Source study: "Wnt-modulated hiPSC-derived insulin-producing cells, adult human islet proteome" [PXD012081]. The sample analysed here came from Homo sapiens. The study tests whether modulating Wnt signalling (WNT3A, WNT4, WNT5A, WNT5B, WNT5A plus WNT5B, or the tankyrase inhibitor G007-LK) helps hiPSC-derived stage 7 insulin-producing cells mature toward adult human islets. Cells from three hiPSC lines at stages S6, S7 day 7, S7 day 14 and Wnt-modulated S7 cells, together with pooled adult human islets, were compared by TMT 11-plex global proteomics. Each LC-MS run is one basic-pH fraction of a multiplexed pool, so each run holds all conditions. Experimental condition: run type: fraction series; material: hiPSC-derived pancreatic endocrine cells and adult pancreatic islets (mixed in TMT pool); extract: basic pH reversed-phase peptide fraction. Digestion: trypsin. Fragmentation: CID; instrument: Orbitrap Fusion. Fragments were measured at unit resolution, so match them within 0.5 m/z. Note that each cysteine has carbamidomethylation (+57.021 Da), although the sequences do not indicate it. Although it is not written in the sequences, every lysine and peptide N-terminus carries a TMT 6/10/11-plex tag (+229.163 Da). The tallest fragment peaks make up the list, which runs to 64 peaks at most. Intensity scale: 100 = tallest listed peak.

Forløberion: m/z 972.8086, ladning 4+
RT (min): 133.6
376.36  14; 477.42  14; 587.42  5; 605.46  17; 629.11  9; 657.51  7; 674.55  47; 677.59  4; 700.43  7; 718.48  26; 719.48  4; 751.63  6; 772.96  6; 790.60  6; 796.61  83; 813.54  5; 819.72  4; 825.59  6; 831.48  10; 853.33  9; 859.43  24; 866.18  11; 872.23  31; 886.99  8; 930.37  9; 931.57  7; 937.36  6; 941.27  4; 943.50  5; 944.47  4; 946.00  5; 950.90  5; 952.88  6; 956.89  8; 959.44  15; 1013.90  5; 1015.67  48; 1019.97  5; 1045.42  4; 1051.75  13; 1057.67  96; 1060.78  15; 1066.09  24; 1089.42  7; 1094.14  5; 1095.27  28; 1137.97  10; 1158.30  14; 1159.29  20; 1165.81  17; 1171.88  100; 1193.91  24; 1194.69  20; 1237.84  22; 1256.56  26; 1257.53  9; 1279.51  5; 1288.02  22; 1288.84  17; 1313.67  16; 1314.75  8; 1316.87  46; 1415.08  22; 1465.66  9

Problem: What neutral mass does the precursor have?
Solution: 3887.205 Da [(m/z − 1.00728) × 4].

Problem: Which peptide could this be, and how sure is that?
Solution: VM(ox)SVVQTKPVQTSAVTGQASTGPVTQIIQTK (99%)

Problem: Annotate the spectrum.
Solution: y1 = 376.36 | y2 = 477.42 | y3-H2O = 587.42 | y3 = 605.46 | y9 2+ = 629.11 | y10 2+ = 657.51 | b8 2+ = 674.55 | y4-H2O = 700.43 | y4 = 718.48 | y4 M+1 = 719.48 | y12 2+ = 751.63 | y5-H2O = 813.54 | y5 = 831.48 | b12 2+ = 886.99 | y16 2+ or b13 2+ = 930.37 | y6 = 959.44 | y7 = 1060.78 | b16 2+ = 1066.09 | b20 2+ = 1237.84 | y9 = 1256.56 | y9 M+1 = 1257.53 | y10 = 1313.67 | y10 M+1 = 1314.75 | b22 2+ = 1316.87 | b24 2+ or y11 = 1415.08 | b25 2+ = 1465.66

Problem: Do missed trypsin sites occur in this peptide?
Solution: No missed sites.

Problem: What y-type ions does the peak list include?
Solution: y1, y2, y3, y4, y5, y6, y7, y9, y10 and y12.

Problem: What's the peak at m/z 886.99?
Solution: m/z 886.99 corresponds to b12 2+, i.e. the first 12 residues (VMSVVQTKPVQT), charge 2+.

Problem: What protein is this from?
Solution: Host cell factor 1 (HCFC1, P51610), residues 683 to 713.